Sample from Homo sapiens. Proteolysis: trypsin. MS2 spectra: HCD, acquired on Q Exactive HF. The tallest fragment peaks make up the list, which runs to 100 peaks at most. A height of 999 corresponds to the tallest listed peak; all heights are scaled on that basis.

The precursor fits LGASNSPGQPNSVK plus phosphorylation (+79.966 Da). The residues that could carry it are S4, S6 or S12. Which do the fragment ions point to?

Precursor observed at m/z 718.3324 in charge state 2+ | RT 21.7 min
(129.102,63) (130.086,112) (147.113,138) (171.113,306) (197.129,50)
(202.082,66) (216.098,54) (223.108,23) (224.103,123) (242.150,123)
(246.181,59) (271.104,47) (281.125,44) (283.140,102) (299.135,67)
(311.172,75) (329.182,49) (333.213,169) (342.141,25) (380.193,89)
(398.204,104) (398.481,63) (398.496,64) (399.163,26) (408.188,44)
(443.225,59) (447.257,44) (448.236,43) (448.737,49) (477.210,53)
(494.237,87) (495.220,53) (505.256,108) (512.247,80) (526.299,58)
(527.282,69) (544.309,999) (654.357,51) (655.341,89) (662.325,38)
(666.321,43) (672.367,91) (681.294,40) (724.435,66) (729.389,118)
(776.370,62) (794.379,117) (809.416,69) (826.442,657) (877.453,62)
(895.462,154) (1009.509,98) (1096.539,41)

The ion evidence from b4 at 329.182 and b5 at 443.225 matches a modified S6 and not a modification on S4. A modification at S6 accounts for y3 at 333.213, y5 at 544.309 and y8 at 826.442, whereas one at S12 does not. It sits on S6: LGASNS[Phospho]PGQPNSVK.

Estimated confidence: 99%
Marked peaks:
- 147.113: y1
- 246.181: y2
- 333.213: y3
- 447.257: y4
- 544.309: y5
- 672.367: y6
- 729.389: y7
- 826.442: y8
- 171.113: b2
- 242.150: b3
- 329.182: b4
- 443.225: b5
- 129.102: y1-H2O
- 130.086: y1-NH3
- 526.299: y5-H2O
- 527.282: y5-NH3
- 654.357: y6-H2O
- 655.341: y6-NH3
- 809.416: y8-NH3
- 895.462: y9-H3PO4
- 448.236: y9-H3PO4^2
- 1009.509: y10-H3PO4
- 505.256: y10-H3PO4^2
- 1096.539: y11-H3PO4
- 311.172: b4-H2O
- 512.247: b6-H3PO4
- 666.321: b8-H3PO4
- 794.379: b9-H3PO4
- 202.082: internal-SN
- 216.098: internal-GAS
- 281.125: internal-PNS-H2O
- 283.140: internal-PGQ
- 299.135: internal-PNS
- 380.193: internal-PGQP
- 398.204: internal-PNSV
- 494.237: internal-PGQPN
- 448.737: y9-H3PO4^2+i